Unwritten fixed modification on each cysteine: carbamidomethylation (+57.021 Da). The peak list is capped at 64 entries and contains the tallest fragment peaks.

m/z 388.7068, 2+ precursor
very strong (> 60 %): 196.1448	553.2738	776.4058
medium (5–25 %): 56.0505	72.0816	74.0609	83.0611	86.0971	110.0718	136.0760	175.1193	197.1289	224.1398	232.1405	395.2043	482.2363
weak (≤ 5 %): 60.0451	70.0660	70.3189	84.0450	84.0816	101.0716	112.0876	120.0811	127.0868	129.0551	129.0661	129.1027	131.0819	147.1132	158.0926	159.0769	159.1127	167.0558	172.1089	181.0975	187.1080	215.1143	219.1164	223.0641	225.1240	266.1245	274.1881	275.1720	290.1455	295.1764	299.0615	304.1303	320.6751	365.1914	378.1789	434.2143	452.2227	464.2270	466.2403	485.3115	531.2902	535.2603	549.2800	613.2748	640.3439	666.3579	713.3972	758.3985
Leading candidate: unassigned

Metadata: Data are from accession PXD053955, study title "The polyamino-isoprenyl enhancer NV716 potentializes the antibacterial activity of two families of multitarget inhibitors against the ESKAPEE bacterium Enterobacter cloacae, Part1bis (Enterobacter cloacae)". Sample organism: Enterobacter cloacae. Recorded for this sample: strain: ATCC 23355; material: cell lysate; extract: streptavidin enrichment of click-labelled proteins. Peptides were produced with trypsin as the protease. Instrument: Q Exactive Plus. The software merged each recognised isotope cluster into one peak at charge 1.